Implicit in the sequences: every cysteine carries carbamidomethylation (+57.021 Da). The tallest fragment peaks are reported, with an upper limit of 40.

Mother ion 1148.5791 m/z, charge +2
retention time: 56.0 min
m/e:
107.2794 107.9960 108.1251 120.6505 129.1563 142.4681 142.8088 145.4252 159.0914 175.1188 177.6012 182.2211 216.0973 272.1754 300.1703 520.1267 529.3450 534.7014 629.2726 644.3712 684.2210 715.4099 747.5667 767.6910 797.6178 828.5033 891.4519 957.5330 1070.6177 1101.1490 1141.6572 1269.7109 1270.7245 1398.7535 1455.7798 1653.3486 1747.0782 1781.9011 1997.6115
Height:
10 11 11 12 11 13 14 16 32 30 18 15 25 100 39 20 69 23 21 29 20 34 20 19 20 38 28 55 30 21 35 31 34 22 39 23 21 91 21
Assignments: 272.1754 a2, 1781.9011 y16, 529.3450 y4, 957.5330 y8, 300.1703 b2, 1455.7798 y13, 1141.6572 y10, 1270.7245 y11 isotope, 715.4099 y6, 159.0914 Imm-W, 1269.7109 y11, 1070.6177 y9, 175.1188 y1, 644.3712 y5, 891.4519 y16 2+, 216.0973 internal SQ, 1398.7535 y12
Peptide matches: {"WISQPDNGEQALEIADQLIR": "confident"}
Mods: none; Calculated mass: 2295.1495 Da; Precursor mass error: -2.6 ppm; Bond coverage: 12 of 19; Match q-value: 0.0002; Measured neutral mass: 2295.144 Da; Specificity: one end was not made by the enzyme; Order not fixed by the main ion series: W1-I2, S3-Q4, P5-N7, E13-I14, Q17-I19

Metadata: Sample species: Prevotella intermedia ATCC 25611 = DSM 20706. Conditions of this sample: strain: ATCC 25611. The digest was prepared with trypsin. Instrument for these spectra: Orbitrap Fusion Lumos.